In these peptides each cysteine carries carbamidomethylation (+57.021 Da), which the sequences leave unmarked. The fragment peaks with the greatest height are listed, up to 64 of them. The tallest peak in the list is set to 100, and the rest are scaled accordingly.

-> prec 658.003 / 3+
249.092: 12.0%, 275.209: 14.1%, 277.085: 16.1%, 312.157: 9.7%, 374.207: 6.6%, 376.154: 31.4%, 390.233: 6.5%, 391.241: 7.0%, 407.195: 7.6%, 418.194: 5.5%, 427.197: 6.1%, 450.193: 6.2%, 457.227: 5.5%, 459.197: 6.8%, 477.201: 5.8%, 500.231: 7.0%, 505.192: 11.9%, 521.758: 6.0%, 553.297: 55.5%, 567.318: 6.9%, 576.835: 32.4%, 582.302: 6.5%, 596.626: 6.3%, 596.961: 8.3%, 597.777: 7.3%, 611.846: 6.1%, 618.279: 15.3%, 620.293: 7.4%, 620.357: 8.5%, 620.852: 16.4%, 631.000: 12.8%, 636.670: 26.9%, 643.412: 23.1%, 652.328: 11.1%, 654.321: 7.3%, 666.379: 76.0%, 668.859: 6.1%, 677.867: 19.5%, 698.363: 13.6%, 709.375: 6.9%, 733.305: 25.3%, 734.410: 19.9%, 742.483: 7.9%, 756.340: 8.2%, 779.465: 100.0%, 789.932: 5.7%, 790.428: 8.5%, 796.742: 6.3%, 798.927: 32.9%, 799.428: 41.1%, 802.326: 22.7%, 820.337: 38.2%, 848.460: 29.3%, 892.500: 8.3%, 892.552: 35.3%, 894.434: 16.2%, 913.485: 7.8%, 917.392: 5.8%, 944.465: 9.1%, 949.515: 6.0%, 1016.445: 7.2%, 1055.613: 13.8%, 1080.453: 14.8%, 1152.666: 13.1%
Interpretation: M[Oxidation]EVELDSPYILLYDKK 99%
Modified residues: oxidation on M1
Elemental formula: C90H142N18O29S
Explained intensity: 77%
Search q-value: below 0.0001
Neutral mass: 1970.987 Da
Fragment matches:
249.092: 12.0% [a2], 275.209: 14.1% [y2], 277.085: 16.1% [b2], 312.157: 9.7% [b3-CH4SO], 374.207: 6.6% [internal PYI], 376.154: 31.4% [b3], 390.233: 6.5% [y3], 391.241: 7.0% [unknown], 407.195: 7.6% [internal YDK], 418.194: 5.5% [unknown], 427.197: 6.1% [unknown], 450.193: 6.2% [unknown], 457.227: 5.5% [internal VELD], 459.197: 6.8% [unknown], 477.201: 5.8% [a4], 500.231: 7.0% [unknown], 505.192: 11.9% [b4], 521.758: 6.0% [unknown], 553.297: 55.5% [y4], 567.318: 6.9% [unknown], 576.835: 32.4% [y9++], 582.302: 6.5% [unknown], 596.626: 6.3% [unknown], 596.961: 8.3% [unknown], 597.777: 7.3% [unknown], 611.846: 6.1% [y10-NH3++], 618.279: 15.3% [b5], 620.293: 7.4% [unknown], 620.357: 8.5% [y10++], 620.852: 16.4% [unknown], 631.000: 12.8% [unknown], 636.670: 26.9% [precursor-CH4SO+++], 643.412: 23.1% [unknown], 652.328: 11.1% [precursor-NH3+++], 654.321: 7.3% [unknown], 666.379: 76.0% [y5], 668.859: 6.1% [y11-H2O++], 677.867: 19.5% [y11++], 698.363: 13.6% [unknown], 709.375: 6.9% [unknown], 733.305: 25.3% [b6], 734.410: 19.9% [y12++], 742.483: 7.9% [unknown], 756.340: 8.2% [b7-CH4SO], 779.465: 100.0% [y6], 789.932: 5.7% [y13-H2O++], 790.428: 8.5% [y13-H2O++ isotope], 796.742: 6.3% [unknown], 798.927: 32.9% [y13++], 799.428: 41.1% [y13++ isotope], 802.326: 22.7% [b7-H2O], 820.337: 38.2% [b7], 848.460: 29.3% [y14++], 892.500: 8.3% [unknown], 892.552: 35.3% [y7], 894.434: 16.2% [unknown], 913.485: 7.8% [unknown], 917.392: 5.8% [b8], 944.465: 9.1% [unknown], 949.515: 6.0% [unknown], 1016.445: 7.2% [unknown], 1055.613: 13.8% [y8], 1080.453: 14.8% [b9], 1152.666: 13.1% [y9]

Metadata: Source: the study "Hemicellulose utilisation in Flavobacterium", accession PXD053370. The sample was taken from Flavobacterium sp. F52. Sample conditions: strain: DSM2064 (UW101); material: whole cells; medium: minimal A medium with xyloglucan. Digestion enzyme: trypsin. Note that the instrument was Orbitrap Fusion.